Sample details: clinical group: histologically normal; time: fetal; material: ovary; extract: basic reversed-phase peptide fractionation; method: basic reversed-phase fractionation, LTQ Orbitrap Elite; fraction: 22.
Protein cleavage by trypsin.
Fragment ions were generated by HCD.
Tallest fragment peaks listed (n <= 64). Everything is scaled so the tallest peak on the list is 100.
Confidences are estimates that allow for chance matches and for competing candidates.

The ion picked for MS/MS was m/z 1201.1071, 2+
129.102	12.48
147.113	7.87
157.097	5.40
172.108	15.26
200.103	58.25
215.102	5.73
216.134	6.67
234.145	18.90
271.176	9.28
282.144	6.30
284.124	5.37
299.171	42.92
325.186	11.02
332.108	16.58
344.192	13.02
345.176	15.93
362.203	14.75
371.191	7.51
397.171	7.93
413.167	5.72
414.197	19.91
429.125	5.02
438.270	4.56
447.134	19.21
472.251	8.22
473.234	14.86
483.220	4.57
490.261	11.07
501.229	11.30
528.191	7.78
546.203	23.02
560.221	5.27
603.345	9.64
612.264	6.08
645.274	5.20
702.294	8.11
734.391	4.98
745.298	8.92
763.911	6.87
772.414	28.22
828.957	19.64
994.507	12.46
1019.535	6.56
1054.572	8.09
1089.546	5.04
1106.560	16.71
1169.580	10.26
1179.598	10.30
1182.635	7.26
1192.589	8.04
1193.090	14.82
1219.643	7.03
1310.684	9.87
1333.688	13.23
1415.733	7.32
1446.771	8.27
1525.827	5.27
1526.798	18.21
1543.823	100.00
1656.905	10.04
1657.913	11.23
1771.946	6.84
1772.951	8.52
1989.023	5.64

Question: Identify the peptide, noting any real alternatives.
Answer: [+43.0058]-GVVDSEDLPLNISREMLQQSK (confidence 99%)

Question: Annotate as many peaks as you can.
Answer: y1 (147.113), y2 (234.145), y3 (362.203), y4 (490.261), y5 (603.345), y6 (734.391), y8 (1019.535), y9 (1106.560), y10 (1219.643), y11 (1333.688), y12 (1446.771), y13 (1543.823), y13^2 (772.414), y14 (1656.905), y14^2 (828.957), y15 (1771.946), y17^2 (994.507), b2 (200.103), b3 (299.171), b4 (414.197), b5 (501.229), b7 (745.298), y1-H2O (129.102), y2-H2O (216.134), y3-H2O (344.192), y3-NH3 (345.176), y4-H2O (472.251), y4-NH3 (473.234), y13-NH3 (1526.798), b5-H2O (483.220), b6-H2O (612.264), a2 (172.108), a3 (271.176), precursor-NH3^2 (1192.589), int. VD (215.102), int. PLN (325.186), int. DSE (332.108), int. LPLN (438.270), int. DSED (447.134), precursor-NH3^2 M+1 (1193.090), y14 M+1 (1657.913), y15 M+1 (1772.951)

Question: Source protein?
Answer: Heat shock protein HSP 90-alpha (HSP90AA1, P07900), residues 387 to 407; number of other genes with the same peptide: 2.

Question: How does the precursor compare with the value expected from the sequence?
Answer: The deviation from the calculated m/z of 1201.1050 is +1.7 ppm.

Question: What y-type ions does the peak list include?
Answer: y1, y2, y3, y4, y5, y6, y8, y9, y10, y11, y12, y13, y14, y15 and y17.

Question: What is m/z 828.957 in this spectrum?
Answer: The ion y14^2 gives the peak at m/z 828.957; it corresponds to the last 14 residues (LPLNISREMLQQSK), charge 2+.